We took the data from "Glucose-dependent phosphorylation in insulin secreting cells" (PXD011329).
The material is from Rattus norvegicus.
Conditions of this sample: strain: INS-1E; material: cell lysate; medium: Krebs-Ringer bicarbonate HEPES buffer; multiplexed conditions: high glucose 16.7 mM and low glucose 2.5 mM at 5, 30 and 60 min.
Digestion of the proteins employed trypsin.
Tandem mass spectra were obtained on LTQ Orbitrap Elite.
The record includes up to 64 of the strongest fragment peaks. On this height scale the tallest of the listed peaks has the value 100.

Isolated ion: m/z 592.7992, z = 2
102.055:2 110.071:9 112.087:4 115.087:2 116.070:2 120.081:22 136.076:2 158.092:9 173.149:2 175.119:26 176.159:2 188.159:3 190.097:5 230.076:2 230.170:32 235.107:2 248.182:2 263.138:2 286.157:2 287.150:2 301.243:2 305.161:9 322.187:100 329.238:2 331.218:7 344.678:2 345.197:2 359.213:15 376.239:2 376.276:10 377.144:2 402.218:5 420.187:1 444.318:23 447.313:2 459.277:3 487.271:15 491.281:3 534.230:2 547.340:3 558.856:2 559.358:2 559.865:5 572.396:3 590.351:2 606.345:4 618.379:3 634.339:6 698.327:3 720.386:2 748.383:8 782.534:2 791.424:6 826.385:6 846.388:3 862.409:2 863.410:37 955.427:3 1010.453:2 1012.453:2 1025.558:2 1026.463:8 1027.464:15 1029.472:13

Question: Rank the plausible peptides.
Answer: [TMT6plex]-EQFNDFR
Probability: 99%
Alternative assignments: none in contention

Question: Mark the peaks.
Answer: {"102.06": "imm E", "112.09": "imm R-NH3", "120.08": "imm F", "158.09": "y_1-NH3", "175.12": "y_1", "230.08": "internal ND", "230.17": "tag ion", "305.16": "y_2-NH3", "322.19": "y_2", "331.22": "a_1", "359.21": "b_1", "377.14": "internal FND", "420.19": "y_3-NH3", "459.28": "a_2", "487.27": "b_2", "534.23": "y_4-NH3", "606.35": "a_3", "634.34": "b_3", "698.33": "y_5", "720.39": "a_4", "748.38": "b_4", "826.39": "y_6", "846.39": "b_5-NH3", "863.41": "b_5"}